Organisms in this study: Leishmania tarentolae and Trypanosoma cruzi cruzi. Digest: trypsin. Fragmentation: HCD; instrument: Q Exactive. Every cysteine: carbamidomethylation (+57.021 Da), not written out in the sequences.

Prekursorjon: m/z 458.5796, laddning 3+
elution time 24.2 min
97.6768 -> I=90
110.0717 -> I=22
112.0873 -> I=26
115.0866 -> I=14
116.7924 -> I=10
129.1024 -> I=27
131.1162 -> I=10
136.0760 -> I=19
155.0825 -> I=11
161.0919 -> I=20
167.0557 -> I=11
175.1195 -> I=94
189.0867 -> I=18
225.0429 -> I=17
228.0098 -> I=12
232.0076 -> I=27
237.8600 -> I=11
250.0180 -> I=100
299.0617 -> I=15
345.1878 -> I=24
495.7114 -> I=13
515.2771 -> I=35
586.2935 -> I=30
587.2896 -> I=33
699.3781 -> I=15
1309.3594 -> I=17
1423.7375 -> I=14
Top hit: TSRPGSLAASRDR
Assignment confidence: fairly high, 90%
Molecular formula: C54H96N22O20
Share of listed intensity explained: 40%
Bond coverage: 5 of 12
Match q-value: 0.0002
Protein match: Uncharacterized protein (LtaPh_0704300, A0A640KEX5)
Organism: Leishmania tarentolae
Observed mass: 1372.717 Da
Annotation:
m/z 112.0873: imm. R-17
m/z 161.0919: a2
m/z 175.1195: y1
m/z 189.0867: b2
m/z 345.1878: b3
m/z 515.2771: y10^2
m/z 586.2935: b6
m/z 587.2896: y5-17
m/z 699.3781: b7